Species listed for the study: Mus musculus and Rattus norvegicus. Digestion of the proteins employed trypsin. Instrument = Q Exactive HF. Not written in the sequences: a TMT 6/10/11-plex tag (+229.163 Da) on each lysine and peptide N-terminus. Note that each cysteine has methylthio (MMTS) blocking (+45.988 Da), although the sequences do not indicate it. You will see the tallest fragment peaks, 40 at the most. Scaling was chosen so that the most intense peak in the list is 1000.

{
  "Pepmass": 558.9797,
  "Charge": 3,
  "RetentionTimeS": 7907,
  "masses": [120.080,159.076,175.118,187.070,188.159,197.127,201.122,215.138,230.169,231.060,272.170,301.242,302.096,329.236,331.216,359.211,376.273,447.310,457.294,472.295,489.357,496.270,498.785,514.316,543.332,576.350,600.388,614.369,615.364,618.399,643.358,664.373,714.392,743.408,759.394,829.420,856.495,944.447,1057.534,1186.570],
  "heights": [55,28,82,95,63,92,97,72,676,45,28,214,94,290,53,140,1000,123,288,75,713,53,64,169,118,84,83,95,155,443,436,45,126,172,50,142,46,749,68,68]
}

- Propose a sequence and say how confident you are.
  VQGEADDLEIK (99%)

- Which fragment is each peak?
  y1 = 376.273; y2 = 489.357; y3 = 618.399; b1 = 329.236; b2 = 457.294; b3 = 514.316; b4 = 643.358; b5 = 714.392; b6 = 829.420; b7 = 944.447; b8 = 1057.534; b9 = 1186.570; y3-H2O = 600.388; a1 = 301.242; a4 = 615.364; int. GE-CO = 159.076; int. GE = 187.070; int. DD = 231.060; int. ADD = 302.096; intact tag = 230.169

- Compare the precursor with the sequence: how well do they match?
  Calculated m/z: 558.9820; error: -4.1 ppm.